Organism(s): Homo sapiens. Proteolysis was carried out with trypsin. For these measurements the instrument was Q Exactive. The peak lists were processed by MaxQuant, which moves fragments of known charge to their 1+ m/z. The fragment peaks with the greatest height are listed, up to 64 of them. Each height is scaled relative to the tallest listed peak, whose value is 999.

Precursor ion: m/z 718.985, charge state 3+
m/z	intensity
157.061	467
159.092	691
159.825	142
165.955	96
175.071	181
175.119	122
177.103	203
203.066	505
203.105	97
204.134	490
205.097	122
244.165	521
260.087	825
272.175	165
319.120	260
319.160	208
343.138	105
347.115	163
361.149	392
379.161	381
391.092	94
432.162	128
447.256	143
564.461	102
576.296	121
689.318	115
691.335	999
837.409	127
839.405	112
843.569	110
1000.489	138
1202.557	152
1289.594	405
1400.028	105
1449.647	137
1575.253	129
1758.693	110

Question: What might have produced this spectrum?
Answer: SDGFLWC[Carbamidomethyl]STTYNFEKDGK
Match probability: 99%

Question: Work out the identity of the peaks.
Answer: 159.092 (Imm-W) | 175.071 (a(2)) | 177.103 (internal GF-CO) | 203.066 (b(2)) | 204.134 (y(2)) | 205.097 (internal GF) | 260.087 (b(3)) | 319.120 (internal WC[Carbamidomethyl]-CO) | 319.160 (y(3)) | 347.115 (internal WC[Carbamidomethyl]) | 361.149 (internal TYN-H2O) | 379.161 (internal TYN) | 447.256 (y(4)) | 576.296 (y(5)) | 837.409 (y(7)) | 1202.557 (y(10)) | 1289.594 (y(11))

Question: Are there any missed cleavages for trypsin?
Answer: 1; cleavage was missed after K15.

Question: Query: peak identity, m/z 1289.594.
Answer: The identity of the m/z 1289.594 peak is y(11): the last 11 residues (STTYNFEKDGK), charge 1+.

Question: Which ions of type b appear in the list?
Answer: b2 and b3.

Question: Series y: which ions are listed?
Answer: y2, y3, y4, y5, y7, y10 and y11.